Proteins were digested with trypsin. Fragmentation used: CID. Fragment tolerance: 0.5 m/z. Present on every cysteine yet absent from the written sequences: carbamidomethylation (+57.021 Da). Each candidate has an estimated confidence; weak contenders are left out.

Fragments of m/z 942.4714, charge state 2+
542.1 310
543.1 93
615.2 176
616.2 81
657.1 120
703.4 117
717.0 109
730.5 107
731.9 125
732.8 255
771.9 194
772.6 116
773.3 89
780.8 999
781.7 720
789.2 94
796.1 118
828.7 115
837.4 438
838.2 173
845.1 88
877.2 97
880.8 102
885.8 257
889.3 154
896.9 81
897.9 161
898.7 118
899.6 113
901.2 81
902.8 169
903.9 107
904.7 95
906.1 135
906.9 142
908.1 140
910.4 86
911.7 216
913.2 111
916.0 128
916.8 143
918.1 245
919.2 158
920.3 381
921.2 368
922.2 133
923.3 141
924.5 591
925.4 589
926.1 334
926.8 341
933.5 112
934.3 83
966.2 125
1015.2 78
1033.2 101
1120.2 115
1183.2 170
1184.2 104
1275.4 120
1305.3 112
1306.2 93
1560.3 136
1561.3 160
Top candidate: IPLPSAGSQDESSPVNSAK
Certainty: almost certain
Next best: n/a
Formula: C79H130N22O31 | Calculated monoisotopic mass: 1882.9272 Da | Error: +0.5 ppm | Intensity explained: 16% | Bond coverage: 4 of 18 | Observed mass: 1882.928 Da
Fragment matches:
542.1 310 ?
543.1 93 ?
615.2 176 y6
616.2 81 y6 isotope
657.1 120 ?
703.4 117 ?
717.0 109 ?
730.5 107 ?
731.9 125 ?
732.8 255 ?
771.9 194 ?
772.6 116 ?
773.3 89 ?
780.8 999 y16++
781.7 720 ?
789.2 94 y8
796.1 118 ?
828.7 115 ?
837.4 438 y17++
838.2 173 ?
845.1 88 ?
877.2 97 ?
880.8 102 ?
885.8 257 ?
889.3 154 ?
896.9 81 ?
897.9 161 ?
898.7 118 ?
899.6 113 ?
901.2 81 ?
902.8 169 ?
903.9 107 ?
904.7 95 ?
906.1 135 ?
906.9 142 ?
908.1 140 ?
910.4 86 ?
911.7 216 ?
913.2 111 ?
916.0 128 ?
916.8 143 ?
918.1 245 ?
919.2 158 ?
920.3 381 ?
921.2 368 ?
922.2 133 ?
923.3 141 ?
924.5 591 ?
925.4 589 ?
926.1 334 ?
926.8 341 ?
933.5 112 parent-H2O++
934.3 83 ?
966.2 125 ?
1015.2 78 y10-H2O
1033.2 101 ?
1120.2 115 ?
1183.2 170 ?
1184.2 104 ?
1275.4 120 ?
1305.3 112 ?
1306.2 93 ?
1560.3 136 ?
1561.3 160 ?